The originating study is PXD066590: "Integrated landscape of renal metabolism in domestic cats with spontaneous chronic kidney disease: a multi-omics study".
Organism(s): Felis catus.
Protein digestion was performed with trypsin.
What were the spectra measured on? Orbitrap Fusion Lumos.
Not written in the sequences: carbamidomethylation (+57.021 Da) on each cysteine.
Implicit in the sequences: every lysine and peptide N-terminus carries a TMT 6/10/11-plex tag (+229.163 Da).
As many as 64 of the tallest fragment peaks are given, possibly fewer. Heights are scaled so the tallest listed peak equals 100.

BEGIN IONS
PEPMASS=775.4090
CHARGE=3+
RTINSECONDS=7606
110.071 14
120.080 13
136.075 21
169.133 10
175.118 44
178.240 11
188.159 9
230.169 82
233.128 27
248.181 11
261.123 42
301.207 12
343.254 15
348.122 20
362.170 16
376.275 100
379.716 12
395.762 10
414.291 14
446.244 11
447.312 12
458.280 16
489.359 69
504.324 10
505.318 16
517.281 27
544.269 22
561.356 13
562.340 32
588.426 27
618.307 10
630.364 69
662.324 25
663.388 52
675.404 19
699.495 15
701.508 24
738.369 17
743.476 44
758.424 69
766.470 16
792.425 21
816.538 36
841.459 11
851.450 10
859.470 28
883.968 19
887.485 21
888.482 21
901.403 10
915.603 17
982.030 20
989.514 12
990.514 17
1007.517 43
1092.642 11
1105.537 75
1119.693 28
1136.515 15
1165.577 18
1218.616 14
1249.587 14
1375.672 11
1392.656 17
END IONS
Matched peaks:
mz,ion
376.275,y1 +K
505.318,y2 +E
562.340,y3 +G
663.388,y4 +T
792.425,y5 +E
1007.517,y7 +SQ
446.244,b2 +DT
517.281,b3 +A
630.364,b4 +I
758.424,b5 +Q
859.470,b6 +T
990.514,b7 +M
1105.537,b8 +D
1218.616,b9 +L
989.514,y7-H2O
841.459,b6-H2O
348.122,int(TMD)
230.169,cleaved tag
Assignment: DTAIQTMDLVSQETGEK (confidence 0.99)
PTMs: only the fixed ones | Precursor mass error: +3.0 ppm | Bond coverage: 14 of 16 | Protein match: non-specific serine/threonine protein kinase (SLK, A0ABI7VZE5) | Location: 493-509 | Taxon: Felis catus | Residues whose order the peaks leave open: D1-T2, S11-Q12